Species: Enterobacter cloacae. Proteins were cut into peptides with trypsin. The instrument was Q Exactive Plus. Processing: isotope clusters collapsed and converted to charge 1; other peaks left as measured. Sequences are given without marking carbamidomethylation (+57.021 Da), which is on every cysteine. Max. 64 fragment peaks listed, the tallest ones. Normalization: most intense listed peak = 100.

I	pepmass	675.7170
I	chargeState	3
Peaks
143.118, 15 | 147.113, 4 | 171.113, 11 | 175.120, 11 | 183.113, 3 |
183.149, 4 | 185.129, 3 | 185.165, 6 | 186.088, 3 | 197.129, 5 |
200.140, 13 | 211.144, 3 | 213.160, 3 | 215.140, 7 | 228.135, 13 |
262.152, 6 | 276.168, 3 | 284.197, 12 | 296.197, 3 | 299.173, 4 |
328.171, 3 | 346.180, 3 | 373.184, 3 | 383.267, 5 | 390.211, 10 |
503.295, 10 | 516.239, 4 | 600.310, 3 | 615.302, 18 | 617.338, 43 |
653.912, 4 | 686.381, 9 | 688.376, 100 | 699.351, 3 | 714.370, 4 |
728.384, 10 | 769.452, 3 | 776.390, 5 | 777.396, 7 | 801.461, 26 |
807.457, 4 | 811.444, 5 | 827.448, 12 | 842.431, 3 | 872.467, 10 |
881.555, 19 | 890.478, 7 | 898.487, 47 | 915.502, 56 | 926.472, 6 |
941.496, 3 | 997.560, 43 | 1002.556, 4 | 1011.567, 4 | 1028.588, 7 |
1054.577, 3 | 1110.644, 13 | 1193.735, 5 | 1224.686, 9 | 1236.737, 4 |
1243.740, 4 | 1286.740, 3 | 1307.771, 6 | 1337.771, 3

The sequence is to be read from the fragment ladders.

Precursor m/z 675.7170, charge 3+, neutral mass 2024.129 Da.

y series (read from the C-terminus; start 19.018, water plus a proton):
y1 175.120: +156.102 = R
y2 262.152: +87.032 = S
y3 390.211: +128.059 = Q
y4 503.295: +113.084 = L/I
y5 617.338: +114.043 = N
y6 688.376: +71.038 = A
y7 801.461: +113.085 = L/I
y8 915.502: +114.041 = N
y9 1028.588: +113.086 = L/I
Beyond the last y ion, up to the whole peptide (MH+): 996.55 = an unread stretch

The b series goes from the N-terminus, and its starting value is a proton (1.007):
b2 171.113: +170.106 = perhaps A + V, or G + L/I (order unknown)
b3 284.197: +113.084 = L/I
b4 383.267: +99.070 = V
b 769.452: +386.185 = an unread stretch
b 898.487: +129.035 = E
b 997.560: +99.073 = V
b 1110.644: +113.084 = L/I
b 1224.686: +114.042 = N
b 1337.771: +113.085 = L/I

Combined: [170.106 Da]LV[386.185 Da]EVLNLANLQSR. These steps give only the mass of each gap. I and L are not distinguished.

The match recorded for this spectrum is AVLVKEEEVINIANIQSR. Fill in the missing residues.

The gap of 170.106 is AV, calculated 170.106.
The gap of 386.185 is KEE, calculated 386.180.
The peptide's calculated mass is 2024.127 Da.

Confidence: very strong, 99%
Ion assignments:
m/z 143.12: a2
m/z 171.11: b2
m/z 175.12: y1
m/z 185.13: int IA
m/z 185.17: int VL-CO
m/z 186.09: int AN
m/z 200.14: int IN-CO
m/z 213.16: int VL
m/z 228.14: int IN
m/z 262.15: y2
m/z 284.20: b3
m/z 299.17: int NIA
m/z 373.18: y3-NH3
m/z 383.27: b4
m/z 390.21: y3
m/z 503.30: y4
m/z 600.31: y5-NH3
m/z 617.34: y5
m/z 688.38: y6
m/z 769.45: b7
m/z 801.46: y7
m/z 898.49: b8
m/z 915.50: y8
m/z 997.56: b9
m/z 1011.57: y9-NH3
m/z 1028.59: y9
m/z 1110.64: b10
m/z 1224.69: b11
m/z 1337.77: b12